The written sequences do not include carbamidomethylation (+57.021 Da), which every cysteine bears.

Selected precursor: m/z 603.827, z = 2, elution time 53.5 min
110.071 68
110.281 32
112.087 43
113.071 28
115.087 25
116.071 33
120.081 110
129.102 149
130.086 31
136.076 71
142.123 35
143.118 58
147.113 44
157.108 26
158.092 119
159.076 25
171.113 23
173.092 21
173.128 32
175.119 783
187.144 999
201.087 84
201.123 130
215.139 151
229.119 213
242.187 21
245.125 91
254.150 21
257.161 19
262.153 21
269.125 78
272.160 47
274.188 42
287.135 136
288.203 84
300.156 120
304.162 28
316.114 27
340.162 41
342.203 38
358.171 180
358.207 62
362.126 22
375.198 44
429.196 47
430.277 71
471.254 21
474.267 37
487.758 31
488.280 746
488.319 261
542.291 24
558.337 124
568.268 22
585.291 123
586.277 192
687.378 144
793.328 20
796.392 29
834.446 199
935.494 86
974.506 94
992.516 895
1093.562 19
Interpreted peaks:
- Imm-R-NH3, 112.087
- Imm-F, 120.081
- int(IG-CO), 143.118
- y1-H2O, 157.108
- y1-NH3, 158.092
- int(GT), 159.076
- int(IG), 171.113
- y1, 175.119
- a2, 187.144
- b2, 215.139
- b3-H2O, 254.150
- y2-NH3, 257.161
- b3, 272.160
- y2, 274.188
- y4, 430.277
- y9-H2O^2, 487.758
- y5, 558.337
- y6, 687.378
- y7, 834.446
- y8, 935.494
- y9-H2O, 974.506
- y9, 992.516
Rank 1: TIGTFEQGVVR (confidence 99%)
Calculated mass: 1205.6404 Da | Explained intensity: 54% | Cleavages seen: 8 of 10 | Stretches of unproven order: T1-I2, G8-V9

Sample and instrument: Protease for the digest: trypsin. MS/MS on Orbitrap Exploris 480, fragmentation by HCD.